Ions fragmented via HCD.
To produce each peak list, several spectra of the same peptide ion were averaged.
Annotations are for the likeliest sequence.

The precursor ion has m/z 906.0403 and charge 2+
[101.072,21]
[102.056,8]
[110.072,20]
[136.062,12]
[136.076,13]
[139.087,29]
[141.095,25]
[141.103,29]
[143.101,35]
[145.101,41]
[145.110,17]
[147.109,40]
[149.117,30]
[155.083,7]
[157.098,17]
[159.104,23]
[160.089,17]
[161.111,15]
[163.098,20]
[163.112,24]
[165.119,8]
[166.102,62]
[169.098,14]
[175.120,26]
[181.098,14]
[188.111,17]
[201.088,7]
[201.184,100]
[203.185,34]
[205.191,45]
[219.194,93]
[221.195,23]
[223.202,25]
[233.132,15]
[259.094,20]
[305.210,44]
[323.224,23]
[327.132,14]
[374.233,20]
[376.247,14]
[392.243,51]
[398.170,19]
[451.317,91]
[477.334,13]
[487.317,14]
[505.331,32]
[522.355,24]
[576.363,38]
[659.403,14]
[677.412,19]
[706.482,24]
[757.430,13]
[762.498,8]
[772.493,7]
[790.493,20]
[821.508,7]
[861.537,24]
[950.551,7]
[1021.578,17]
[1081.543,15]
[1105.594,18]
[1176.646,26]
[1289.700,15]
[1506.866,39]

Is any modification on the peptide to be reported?
Yes: an iTRAQ 8-plex tag on the N-terminus and an iTRAQ 8-plex tag on K12.

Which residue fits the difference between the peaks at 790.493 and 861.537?
Between the peaks lies a gap of 71.044, matching alanine (A), for which the residue mass is 71.037.

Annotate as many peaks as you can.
[(451.317, "y1"), (522.355, "y2"), (706.482, "y4"), (821.508, "y5"), (950.551, "y6"), (1021.578, "y7"), (392.243, "b1"), (505.331, "b2"), (576.363, "b3"), (677.412, "b4"), (790.493, "b5"), (861.537, "b6"), (1105.594, "b8"), (1176.646, "b9"), (1289.700, "b10"), (487.317, "b2-H2O"), (659.403, "b4-H2O"), (772.493, "b5-H2O"), (477.334, "a2"), (762.498, "a5"), (102.056, "immonium E"), (305.210, "cleaved tag")]

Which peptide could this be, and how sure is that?
(+304.21)-SLATLAEDALAK(+304.21)
Match confidence: 0.99

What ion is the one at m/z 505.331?
m/z 505.331 is b2: the first 2 residues (SL), charge 1+.

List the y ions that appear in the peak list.
y1, y2, y4, y5, y6 and y7.

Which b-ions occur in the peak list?
b1, b2, b3, b4, b5, b6, b8, b9 and b10.